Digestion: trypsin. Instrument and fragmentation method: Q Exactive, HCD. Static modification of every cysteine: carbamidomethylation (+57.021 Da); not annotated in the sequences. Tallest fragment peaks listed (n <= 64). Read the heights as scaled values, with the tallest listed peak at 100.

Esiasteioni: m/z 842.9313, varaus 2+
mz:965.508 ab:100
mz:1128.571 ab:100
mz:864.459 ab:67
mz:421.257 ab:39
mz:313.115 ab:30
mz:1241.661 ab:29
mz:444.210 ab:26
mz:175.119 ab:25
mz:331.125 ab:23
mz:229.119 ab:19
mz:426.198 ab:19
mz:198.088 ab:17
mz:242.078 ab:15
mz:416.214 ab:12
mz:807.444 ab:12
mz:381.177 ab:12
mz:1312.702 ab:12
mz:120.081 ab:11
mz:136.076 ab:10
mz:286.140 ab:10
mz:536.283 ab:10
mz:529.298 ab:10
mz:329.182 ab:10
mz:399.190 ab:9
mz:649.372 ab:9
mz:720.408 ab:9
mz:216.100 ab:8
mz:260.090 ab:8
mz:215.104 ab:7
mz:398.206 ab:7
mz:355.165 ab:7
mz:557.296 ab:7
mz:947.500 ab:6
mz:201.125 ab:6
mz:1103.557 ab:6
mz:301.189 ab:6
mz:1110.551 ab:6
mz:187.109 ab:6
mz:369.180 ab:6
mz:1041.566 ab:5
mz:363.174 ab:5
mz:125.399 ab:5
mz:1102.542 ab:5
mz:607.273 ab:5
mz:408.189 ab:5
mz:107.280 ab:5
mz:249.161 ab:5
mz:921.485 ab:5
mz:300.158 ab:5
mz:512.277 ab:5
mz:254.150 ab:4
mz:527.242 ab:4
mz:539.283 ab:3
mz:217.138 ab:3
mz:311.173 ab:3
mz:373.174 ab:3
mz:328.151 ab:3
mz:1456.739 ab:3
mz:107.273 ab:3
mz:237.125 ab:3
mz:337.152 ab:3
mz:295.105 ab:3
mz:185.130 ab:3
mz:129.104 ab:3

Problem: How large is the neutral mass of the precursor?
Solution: With 1.00728 as the proton mass, (m/z − 1.00728) × 2 = 1683.848 Da.

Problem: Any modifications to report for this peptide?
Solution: None.

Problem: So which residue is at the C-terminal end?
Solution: Arginine, R.

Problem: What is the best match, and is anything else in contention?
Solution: LDGSALYTGSALDFVR
Match probability: 0.99

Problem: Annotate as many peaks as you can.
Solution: 120.081 (immonium F) | 136.076 (immonium Y) | 175.119 (y1) | 185.130 (AL internal) | 198.088 (GSA-H2O internal) | 201.125 (a2) | 216.100 (GSA internal) | 229.119 (b2) | 242.078 (DGS-H2O internal) | 260.090 (DGS internal) | 286.140 (b3) | 300.158 (ALD internal) | 329.182 (GSAL internal) | 331.125 (DGSA internal) | 355.165 (b4-H2O) | 373.174 (b4) | 416.214 (a5) | 421.257 (y3) | 426.198 (b5-H2O) | 444.210 (b5) | 529.298 (a6) | 536.283 (y4) | 539.283 (b6-H2O) | 557.296 (b6) | 649.372 (y5) | 720.408 (y6) | 807.444 (y7) | 864.459 (y8) | 947.500 (y9-H2O) | 965.508 (y9) | 1110.551 (y10-H2O) | 1128.571 (y10) | 1241.661 (y11) | 1312.702 (y12) | 1456.739 (y14)